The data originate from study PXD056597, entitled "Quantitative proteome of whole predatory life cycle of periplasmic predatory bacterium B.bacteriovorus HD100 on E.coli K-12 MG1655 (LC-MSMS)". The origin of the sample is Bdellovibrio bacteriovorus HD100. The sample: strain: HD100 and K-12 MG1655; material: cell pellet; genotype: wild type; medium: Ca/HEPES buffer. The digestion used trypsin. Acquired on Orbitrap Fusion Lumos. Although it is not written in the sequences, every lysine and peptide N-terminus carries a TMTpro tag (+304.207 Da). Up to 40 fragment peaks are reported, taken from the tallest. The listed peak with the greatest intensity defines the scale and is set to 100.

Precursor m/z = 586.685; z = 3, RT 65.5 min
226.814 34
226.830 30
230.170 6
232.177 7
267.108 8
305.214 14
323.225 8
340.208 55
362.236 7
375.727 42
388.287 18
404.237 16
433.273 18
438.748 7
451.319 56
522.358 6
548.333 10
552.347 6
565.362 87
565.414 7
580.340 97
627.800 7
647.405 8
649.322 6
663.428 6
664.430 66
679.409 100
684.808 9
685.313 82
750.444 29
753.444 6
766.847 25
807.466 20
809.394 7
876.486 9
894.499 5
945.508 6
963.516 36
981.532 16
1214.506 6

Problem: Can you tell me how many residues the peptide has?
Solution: 12 residues long.

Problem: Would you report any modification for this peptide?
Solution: None to report.

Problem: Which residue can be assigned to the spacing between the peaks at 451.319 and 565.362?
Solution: Delta = 114.043; match: asparagine (N) (residue mass 114.043).

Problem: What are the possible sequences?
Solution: {"GAFVAGSSIVNK": "confident"}

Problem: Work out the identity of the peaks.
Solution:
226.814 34 unassigned
226.830 30 unassigned
230.170 6 unassigned
232.177 7 unassigned
267.108 8 unassigned
305.214 14 intact tag
323.225 8 unassigned
340.208 55 unassigned
362.236 7 b1
375.727 42 unassigned
388.287 18 unassigned
404.237 16 unassigned
433.273 18 b2
438.748 7 unassigned
451.319 56 y1
522.358 6 unassigned
548.333 10 y2-NH3
552.347 6 a3
565.362 87 y2
565.414 7 unassigned
580.340 97 b3
627.800 7 unassigned
647.405 8 y3-NH3
649.322 6 unassigned
663.428 6 unassigned
664.430 66 y3
679.409 100 b4
684.808 9 unassigned
685.313 82 unassigned
750.444 29 b5
753.444 6 unassigned
766.847 25 unassigned
807.466 20 b6
809.394 7 unassigned
876.486 9 b7-H2O
894.499 5 b7
945.508 6 unassigned
963.516 36 b8-H2O
981.532 16 b8
1214.506 6 unassigned

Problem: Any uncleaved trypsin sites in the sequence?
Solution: Count: 0.

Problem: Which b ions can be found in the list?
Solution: b1, b2, b3, b4, b5, b6, b7 and b8.

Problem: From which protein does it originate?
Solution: Acyl-UDP-N-acetylglucosamineO-acyltransferase (lpxA, Q6MMX7), residues 169 to 180.

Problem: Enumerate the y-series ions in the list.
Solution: y1, y2 and y3.